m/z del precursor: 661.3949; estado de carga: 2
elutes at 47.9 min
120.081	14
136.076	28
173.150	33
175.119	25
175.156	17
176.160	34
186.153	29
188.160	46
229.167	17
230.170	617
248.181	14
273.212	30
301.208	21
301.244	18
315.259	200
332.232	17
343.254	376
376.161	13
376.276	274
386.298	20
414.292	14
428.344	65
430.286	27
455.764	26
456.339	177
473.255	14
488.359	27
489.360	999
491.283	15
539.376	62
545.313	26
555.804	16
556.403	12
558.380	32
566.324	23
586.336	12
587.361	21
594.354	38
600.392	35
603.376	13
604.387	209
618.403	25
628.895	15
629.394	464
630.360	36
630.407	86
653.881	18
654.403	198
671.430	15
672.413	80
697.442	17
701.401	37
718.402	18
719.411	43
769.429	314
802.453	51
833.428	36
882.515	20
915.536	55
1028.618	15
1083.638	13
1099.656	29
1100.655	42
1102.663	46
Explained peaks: whole tag (230.170); a1 (315.259); b1 (343.254); y1 (376.276); a2 (428.344); b2 (456.339); y2 (489.360); b3-CH4SO (539.376); y3-NH3 (587.361); b3 (603.376); y3 (604.387); prec-CH4SO^2 (629.394); b4-CH4SO (654.403); y4-H2O (701.401); b4 (718.402); y4 (719.411); b5-CH4SO (769.429); y5-CH4SO (802.453); b5 (833.428); b6-CH4SO (882.515); y6-CH4SO (915.536)
Matches: {"[+229.1629]-LLM[+15.9949]DDLK[+229.1629]": 0.99}
Modifications: a TMT 6/10/11-plex tag on the N-terminus, oxidation on M3 and a TMT 6/10/11-plex tag on K7
Molecular formula: C53[13C]8H106N10[15N]2O17S
Theoretical neutral mass: 1320.7729 Da
Explained intensity: 79%
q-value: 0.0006
Protein's organism: Mus musculus
Order not fixed by the main ion series: none

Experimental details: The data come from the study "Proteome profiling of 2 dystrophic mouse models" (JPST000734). Species sampled: Mus musculus. The sample: strain: C57BL/6 background; material: tibialis anterior muscle; health: mixed: healthy and Duchenne muscular dystrophy models; time: 16 weeks of age; multiplexed genotypes: wild type, mdx, mdx52 (3 mice each); fraction: IEF fraction 22. Proteins were proteolysed with trypsin. Tandem mass spectra were obtained on Q Exactive by means of HCD fragmentation.